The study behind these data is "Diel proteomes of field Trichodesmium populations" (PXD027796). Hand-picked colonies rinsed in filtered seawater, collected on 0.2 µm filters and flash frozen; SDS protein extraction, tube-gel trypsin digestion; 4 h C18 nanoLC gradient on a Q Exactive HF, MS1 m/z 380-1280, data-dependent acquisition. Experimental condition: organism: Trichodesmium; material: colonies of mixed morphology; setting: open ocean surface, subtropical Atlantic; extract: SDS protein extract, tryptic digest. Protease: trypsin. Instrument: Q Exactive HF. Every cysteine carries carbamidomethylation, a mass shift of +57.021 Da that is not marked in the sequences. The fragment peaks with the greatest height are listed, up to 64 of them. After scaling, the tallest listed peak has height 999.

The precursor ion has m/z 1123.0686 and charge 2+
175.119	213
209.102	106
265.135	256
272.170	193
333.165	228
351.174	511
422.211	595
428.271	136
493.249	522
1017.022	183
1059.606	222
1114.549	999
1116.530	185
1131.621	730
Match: NVHAAYTLEDFVQSLERPR (90%)
Theoretical neutral mass: 2244.1287 Da; Intensity explained: 83%; Cleavages seen: 7 of 18; Measured neutral mass: 2244.123 Da; Residues whose order the peaks leave open: N1-H3, Y6-D10, F11-E16
Peak annotations:
175.119	213 (y1)
209.102	106 (HA internal)
265.135	256 (unassigned)
272.170	193 (y2)
333.165	228 (b3-H2O)
351.174	511 (b3)
422.211	595 (b4)
428.271	136 (y3)
493.249	522 (b5)
1017.022	183 (unassigned)
1059.606	222 (unassigned)
1114.549	999 (precursor-NH3++)
1116.530	185 (unassigned)
1131.621	730 (y9)